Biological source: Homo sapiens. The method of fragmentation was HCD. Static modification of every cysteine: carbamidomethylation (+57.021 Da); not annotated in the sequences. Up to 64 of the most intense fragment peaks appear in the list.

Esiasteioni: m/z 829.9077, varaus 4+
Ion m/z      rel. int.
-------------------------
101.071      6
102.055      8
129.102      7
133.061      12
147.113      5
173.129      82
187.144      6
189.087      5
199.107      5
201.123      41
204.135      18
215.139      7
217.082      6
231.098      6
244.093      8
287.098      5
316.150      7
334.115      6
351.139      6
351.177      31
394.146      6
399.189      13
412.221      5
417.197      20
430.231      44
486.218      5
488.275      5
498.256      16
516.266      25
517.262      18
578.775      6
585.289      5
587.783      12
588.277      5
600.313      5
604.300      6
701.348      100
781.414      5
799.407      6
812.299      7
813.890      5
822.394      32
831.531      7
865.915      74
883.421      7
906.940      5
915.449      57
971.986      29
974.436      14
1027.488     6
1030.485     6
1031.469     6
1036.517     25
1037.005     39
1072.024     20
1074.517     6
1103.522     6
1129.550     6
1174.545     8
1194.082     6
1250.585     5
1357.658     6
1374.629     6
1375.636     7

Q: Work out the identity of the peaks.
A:
| m/z | ion |
|---|---|
| 147.113 | y1 +K |
| 204.135 | y2 +G |
| 430.231 | y4 +PE |
| 517.262 | y5 +S |
| 604.300 | y6 +S |
| 701.348 | y7 +P |
| 351.177 | y7²⁺ |
| 822.394 | y16²⁺ |
| 865.915 | y17²⁺ +S |
| 915.449 | y18²⁺ +V |
| 971.986 | y19²⁺ +L |
| 1036.517 | y20²⁺ +E |
| 1072.024 | y21²⁺ +A |
| 1250.585 | y25²⁺ |
| 1357.658 | y27²⁺ +TI |
| 201.123 | b2 +TV |
| 417.197 | b4 +TD |
| 516.266 | b5 +V |
| 1103.522 | b11 |
| 1174.545 | b12 +A |
| 1374.629 | b14 +AE |
| 129.102 | y1-H2O |
| 316.150 | y3-NH3 |
| 412.221 | y4-H2O |
| 813.890 | y16-NH3²⁺ |
| 906.940 | y18-NH3²⁺ |
| 399.189 | b4-H2O |
| 498.256 | b5-H2O |
| 585.289 | b6-H2O |
| 173.129 | a2 |
| 187.144 | internal TI-CO |
| 189.087 | internal ST |
| 215.139 | internal TI |
| 217.082 | internal TD |
| 231.098 | internal TE |
| 287.098 | internal DGN |
| 102.055 | Imm-E |
| 1375.636 | b14 iso1 |

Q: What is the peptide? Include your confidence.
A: TVTDVSTIDGNAAELVSGRPVSDTTEPSSPEGK
Match confidence: almost certain

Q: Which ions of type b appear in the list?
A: b2, b4, b5, b11, b12 and b14.